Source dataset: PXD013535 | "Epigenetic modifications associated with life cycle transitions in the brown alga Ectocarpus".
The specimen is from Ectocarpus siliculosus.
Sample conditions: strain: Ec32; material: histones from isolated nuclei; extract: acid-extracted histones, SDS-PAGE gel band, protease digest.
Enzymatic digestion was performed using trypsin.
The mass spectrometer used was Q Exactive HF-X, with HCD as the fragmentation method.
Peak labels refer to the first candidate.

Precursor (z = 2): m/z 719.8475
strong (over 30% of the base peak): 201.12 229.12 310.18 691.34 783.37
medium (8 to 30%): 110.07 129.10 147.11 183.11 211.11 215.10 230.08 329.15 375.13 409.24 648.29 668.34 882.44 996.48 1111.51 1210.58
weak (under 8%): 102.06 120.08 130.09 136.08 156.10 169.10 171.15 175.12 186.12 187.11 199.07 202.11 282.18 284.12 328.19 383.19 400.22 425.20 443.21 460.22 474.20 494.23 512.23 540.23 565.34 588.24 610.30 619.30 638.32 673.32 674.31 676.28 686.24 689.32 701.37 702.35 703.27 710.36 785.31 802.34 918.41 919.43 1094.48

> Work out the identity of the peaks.
a(1)+ (102.06) | y(1)-H2O+ (129.10) | y(1)-NH3+ (130.09) | imm. Y (136.08) | y(1)+ (147.11) | int(VD-CO) (187.11) | a(2)+ (201.12) | b(2)-H2O+ (211.11) | int(VD) (215.10) | b(2)+ (229.12) | int(DN) (230.08) | y(2)+ (310.18) | b(3)+ (328.19) | int(VDN) (329.15) | int(VDCG) (375.13) | y(3)+ (409.24) | b(4)-H2O+ (425.20) | b(4)+ (443.21) | b(5)-NH3+ (540.23) | y(5)+ (565.34) | b(6)-H2O+ (638.32) | y(6)+ (668.34) | y(7)+ (783.37) | y(8)+ (882.44) | y(9)+ (996.48) | y(10)-NH3+ (1094.48) | y(10)+ (1111.51) | y(11)+ (1210.58)

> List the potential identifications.
1) EVVDNVDCGVVYK 0.99

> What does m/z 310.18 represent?
The signal at m/z 310.18 corresponds to y(2)+, namely the last 2 residues (YK), charge 1+.

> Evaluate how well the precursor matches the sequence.
The deviation from the calculated m/z of 719.8478 is -0.4 ppm.